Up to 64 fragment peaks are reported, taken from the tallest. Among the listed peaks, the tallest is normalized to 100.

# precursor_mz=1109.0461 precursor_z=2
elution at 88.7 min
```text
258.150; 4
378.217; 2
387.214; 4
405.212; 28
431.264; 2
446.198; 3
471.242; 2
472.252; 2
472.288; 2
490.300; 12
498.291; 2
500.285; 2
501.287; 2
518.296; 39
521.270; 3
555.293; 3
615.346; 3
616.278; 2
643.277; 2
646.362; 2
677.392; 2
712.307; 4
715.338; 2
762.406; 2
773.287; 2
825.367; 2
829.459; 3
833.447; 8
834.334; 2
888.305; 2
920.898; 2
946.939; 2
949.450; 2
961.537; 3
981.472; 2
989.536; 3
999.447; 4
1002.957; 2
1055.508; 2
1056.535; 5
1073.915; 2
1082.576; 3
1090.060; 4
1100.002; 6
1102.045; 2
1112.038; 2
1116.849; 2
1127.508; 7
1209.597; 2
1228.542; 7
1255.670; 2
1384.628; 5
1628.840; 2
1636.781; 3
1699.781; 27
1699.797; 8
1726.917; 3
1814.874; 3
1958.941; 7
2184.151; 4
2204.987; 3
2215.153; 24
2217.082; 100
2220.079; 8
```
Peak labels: y6 712.31; y8 999.45; y9 1127.51; y10 1228.54; y12 1384.63; y15 1699.80; b4 405.21; b5 518.30; b6 615.35; b7 762.41; b8 833.45; b10 989.54; y19-H2O++ 1056.54; b5-H2O 500.29; a5 490.30; prec 2217.08; int(AVFI) 431.26; int(PFAGV) 472.25
Leading candidate: SAVFIPFAGVTQTWDDYTAK, probability 90%
PTMs: none | Theoretical neutral mass: 2216.0790 Da | Mass error: -0.6 ppm | Bond coverage: 9 of 19 | Observed mass: 2216.078 Da

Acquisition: The sample comes from Escherichia coli. Recorded for this sample: run type: fraction series; extract: tryptic digest, SCX StageTip fractionation; fraction: SCX fraction 2. Digested with trypsin. Instrument: timsTOF Pro.